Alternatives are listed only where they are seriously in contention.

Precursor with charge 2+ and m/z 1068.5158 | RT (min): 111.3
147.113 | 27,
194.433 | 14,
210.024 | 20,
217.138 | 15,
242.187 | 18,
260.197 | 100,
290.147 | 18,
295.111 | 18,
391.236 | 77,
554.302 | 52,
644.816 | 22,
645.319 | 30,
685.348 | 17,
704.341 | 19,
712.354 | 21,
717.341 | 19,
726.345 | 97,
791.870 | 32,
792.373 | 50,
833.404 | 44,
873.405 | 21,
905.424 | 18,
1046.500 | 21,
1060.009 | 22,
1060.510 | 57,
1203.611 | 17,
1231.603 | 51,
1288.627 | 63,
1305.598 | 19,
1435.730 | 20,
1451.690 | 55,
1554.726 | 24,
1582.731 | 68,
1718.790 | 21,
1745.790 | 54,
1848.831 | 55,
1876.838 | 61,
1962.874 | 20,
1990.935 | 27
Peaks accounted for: 147.113 (y1 +K); 260.197 (y2 +L); 391.236 (y3 +M); 554.302 (y4 +Y); 685.348 (y5 +M); 905.424 (y7 +GY); 1231.603 (b11); 1288.627 (b12 +G); 644.816 (b12++); 1451.690 (b13 +Y); 726.345 (b13++); 1582.731 (b14 +M); 791.870 (b14++); 1745.790 (b15 +Y); 873.405 (b15++); 1876.838 (b16 +M); 242.187 (y2-H2O); 717.341 (b13-H2O++); 1203.611 (a11); 1554.726 (a14); 1848.831 (a16); 1060.009 (precursor-NH3++); 295.111 (int. YM); 645.319 (b12++ iso1); 792.373 (b14++ iso1)
Putative peptide: TGNQFERPTTVGYMYMLK [probable]
Mods: none
Molecular formula: C95H146N24O28S2
Cleavages seen: 7 of 17
Species: Pseudomonas aeruginosa

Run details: The sample was taken from Pseudomonas aeruginosa PAO1. Sample conditions: strain: PAO1; material: cell lysate; medium: iron-starvation medium. Cleavage enzyme: trypsin. These spectra were measured on Q Exactive.